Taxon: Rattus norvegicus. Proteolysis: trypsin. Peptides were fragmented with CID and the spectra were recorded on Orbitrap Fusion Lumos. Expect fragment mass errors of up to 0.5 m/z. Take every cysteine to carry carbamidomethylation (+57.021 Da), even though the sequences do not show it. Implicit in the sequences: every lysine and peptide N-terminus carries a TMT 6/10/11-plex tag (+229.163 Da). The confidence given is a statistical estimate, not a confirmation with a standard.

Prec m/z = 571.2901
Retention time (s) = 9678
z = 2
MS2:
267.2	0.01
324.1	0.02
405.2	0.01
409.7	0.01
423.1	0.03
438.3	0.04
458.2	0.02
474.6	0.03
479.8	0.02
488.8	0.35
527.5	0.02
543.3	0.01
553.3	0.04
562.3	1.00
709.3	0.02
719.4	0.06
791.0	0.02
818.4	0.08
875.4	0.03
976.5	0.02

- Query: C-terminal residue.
  Phenylalanine, i.e. F.

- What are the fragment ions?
  - 267.2: y2
- 324.1: y3
- 405.2: y4-H2O
- 423.1: y4
- 562.3: precursor-H2O(2+)
- 719.4: b5
- 818.4: b6
- 875.4: b7
- 976.5: b8

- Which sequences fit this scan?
  MSAAEVGTF - high

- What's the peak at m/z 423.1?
  The peak at m/z 423.1 is assigned to y4, which represents the last 4 residues (VGTF), charge 1+.

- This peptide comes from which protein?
  Enoyl Coenzyme A hydratase domain containing 2 (Predicted), isoform CRA_a (Echdc2, A6JYU2), residues 106 to 114.

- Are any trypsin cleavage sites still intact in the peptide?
  Count: 0.

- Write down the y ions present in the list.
  y2, y3 and y4.